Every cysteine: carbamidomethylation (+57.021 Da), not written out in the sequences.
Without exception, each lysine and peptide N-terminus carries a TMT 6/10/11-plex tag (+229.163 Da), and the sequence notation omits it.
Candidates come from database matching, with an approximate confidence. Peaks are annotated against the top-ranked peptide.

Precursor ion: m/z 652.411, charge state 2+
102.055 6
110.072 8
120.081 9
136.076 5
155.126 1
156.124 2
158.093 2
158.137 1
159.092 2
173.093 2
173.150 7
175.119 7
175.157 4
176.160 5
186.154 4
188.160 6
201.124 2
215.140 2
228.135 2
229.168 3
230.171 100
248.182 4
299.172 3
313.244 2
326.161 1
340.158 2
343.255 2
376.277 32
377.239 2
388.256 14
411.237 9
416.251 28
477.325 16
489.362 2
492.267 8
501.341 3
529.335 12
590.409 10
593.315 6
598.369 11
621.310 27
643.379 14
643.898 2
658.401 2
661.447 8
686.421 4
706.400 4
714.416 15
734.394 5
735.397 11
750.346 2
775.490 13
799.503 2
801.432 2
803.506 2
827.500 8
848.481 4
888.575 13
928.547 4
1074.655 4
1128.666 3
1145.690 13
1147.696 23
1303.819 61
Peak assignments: 159.09 (immonium W) | 230.17 (cleaved tag) | 299.17 (internal-LNA) | 376.28 (y1) | 388.26 (a1) | 416.25 (b1) | 477.33 (y2) | 501.34 (a2) | 529.34 (b2) | 590.41 (y3) | 643.38 (b3) | 643.90 (parent-NH3++) | 661.45 (y4) | 686.42 (a4) | 714.42 (b4) | 775.49 (y5) | 799.50 (a5) | 827.50 (b5) | 888.58 (y6) | 928.55 (b6) | 1303.82 (parent)
Best candidate: WLNALTK
Conf.: near certain, 99%
Not ruled out: n/a
Mods: only the fixed ones; Formula: C56[13C]8H104N12[15N]2O14; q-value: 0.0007; Organism: Homo sapiens; Neutral mass: 1302.807 Da; Stretches of unproven order: none

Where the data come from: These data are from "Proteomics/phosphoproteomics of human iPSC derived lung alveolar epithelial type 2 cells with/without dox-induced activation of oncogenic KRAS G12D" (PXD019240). Species of origin: Homo sapiens. Sample details: strain: iPSC line with NKX2-1 GFP and SFTPC tdTomato reporters; material: iPSC-derived alveolar epithelial type 2 cells; genotype: doxycycline-inducible KRAS G12D in AAVS1; extract: whole proteome; tmt mix: doxycycline vs vehicle. The proteins underwent trypsin digestion. The spectra were recorded on Q Exactive HF-X. Where isotope peaks gave a fragment's charge, it was converted to its singly charged m/z.